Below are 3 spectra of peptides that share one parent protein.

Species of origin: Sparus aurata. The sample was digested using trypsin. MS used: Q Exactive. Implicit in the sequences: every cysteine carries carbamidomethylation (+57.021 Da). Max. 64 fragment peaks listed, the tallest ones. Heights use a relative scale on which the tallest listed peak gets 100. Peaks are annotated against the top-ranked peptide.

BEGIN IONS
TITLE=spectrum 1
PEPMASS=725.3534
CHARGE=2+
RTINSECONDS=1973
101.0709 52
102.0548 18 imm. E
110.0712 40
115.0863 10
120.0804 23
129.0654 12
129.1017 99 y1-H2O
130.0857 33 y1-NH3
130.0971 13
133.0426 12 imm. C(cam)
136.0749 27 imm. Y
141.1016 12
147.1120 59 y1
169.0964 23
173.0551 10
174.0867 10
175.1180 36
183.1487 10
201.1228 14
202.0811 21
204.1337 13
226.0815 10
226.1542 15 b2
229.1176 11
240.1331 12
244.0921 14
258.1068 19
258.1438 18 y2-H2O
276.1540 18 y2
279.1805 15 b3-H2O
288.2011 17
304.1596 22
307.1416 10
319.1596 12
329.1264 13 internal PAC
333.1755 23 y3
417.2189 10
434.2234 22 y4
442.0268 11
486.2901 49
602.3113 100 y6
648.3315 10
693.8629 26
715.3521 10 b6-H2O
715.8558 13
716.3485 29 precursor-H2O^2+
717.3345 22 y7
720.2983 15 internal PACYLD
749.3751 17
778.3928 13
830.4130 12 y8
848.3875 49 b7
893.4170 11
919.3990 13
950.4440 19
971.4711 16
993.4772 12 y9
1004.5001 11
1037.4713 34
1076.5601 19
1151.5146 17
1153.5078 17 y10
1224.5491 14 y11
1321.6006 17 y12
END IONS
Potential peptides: {"KPACYLDPATGEK": "99%"}
Probably co-isolated: GDQNSGDYEPIEK (2+, m/z 726.32): 173.0551 -> b2, 486.2901 -> y4, 778.3928 -> y6, 893.4170 -> y7, 950.4440 -> y8, 1037.4713 -> y9, 1151.5146 -> y10

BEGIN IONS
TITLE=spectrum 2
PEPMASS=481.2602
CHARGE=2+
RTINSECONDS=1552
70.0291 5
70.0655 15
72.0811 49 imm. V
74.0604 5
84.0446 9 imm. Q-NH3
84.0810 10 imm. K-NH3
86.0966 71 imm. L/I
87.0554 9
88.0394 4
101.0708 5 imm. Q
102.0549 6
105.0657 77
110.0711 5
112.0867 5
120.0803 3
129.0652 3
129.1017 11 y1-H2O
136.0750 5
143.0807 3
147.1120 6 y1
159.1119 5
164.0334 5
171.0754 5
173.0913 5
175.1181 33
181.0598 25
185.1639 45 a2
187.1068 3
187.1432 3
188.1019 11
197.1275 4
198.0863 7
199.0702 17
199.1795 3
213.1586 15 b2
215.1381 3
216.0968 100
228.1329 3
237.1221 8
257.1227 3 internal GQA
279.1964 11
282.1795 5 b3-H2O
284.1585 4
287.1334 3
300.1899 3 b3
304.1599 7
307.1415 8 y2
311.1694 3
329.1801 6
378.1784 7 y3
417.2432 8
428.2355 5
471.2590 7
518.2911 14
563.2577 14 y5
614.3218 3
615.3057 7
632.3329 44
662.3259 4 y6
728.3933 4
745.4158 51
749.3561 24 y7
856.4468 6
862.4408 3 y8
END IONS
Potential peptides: {"VLSVGQACK": "98%"}
Probably co-isolated: SQINTLER (2+, m/z 480.76): 175.1181 -> y1, 216.0968 -> b2, 304.1599 -> y2, 329.1801 -> b3, 417.2432 -> y3, 518.2911 -> y4, 632.3329 -> y5, 745.4158 -> y6

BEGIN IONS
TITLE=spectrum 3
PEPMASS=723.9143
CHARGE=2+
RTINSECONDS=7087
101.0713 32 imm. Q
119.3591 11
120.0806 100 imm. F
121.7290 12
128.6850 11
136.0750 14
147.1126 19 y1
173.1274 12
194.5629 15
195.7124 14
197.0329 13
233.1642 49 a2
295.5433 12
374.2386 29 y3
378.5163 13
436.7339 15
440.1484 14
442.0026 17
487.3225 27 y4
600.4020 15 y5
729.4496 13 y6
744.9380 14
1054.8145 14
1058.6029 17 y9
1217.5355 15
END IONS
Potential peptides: {"FLQSELEIINLK": "99%"}

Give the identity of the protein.
Desmoplakin (DSP, A0A671Y523).